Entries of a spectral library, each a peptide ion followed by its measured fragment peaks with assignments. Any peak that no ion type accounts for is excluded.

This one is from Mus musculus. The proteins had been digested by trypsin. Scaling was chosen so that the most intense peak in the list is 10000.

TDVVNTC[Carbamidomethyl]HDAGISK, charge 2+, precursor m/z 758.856
1516.701(10000) [parent]
1201.560(141) [y11]
1113.448(118) [b10]
1102.495(424) [y10]
1042.427(316) [b9]
988.436(564) [y9]
887.399(153) [y8]
790.345(160) [b7]
750.344(1011) [parent-NH3(2+)]
709.352(219) [y7-H2O]
676.800(209) [b13-H2O(2+)]
650.818(679) [y12(2+)]
601.275(402) [y11(2+)]
475.294(120) [y5]
404.254(286) [y4]
217.081(177) [b2]
Match confidence: confident, 99%

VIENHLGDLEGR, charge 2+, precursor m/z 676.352
1351.698(10000) [parent]
1252.623(891) [y11]
1139.549(867) [y10]
1121.526(629) [y10-H2O]
1010.498(1366) [y9]
896.460(981) [y8]
878.425(206) [b8]
759.398(2832) [y7]
706.386(338) [b6]
667.339(677) [parent-H2O(2+)]
646.311(2443) [y6]
593.301(1494) [b5]
589.292(285) [y5]
570.282(365) [y10(2+)]
565.304(515) [a5]
474.261(558) [y4]
456.246(113) [b4]
448.731(441) [y8(2+)]
381.152(316) [int ENH]
342.208(129) [b3]
232.140(100) [y2]
213.160(157) [b2]
Match confidence: confident, 99%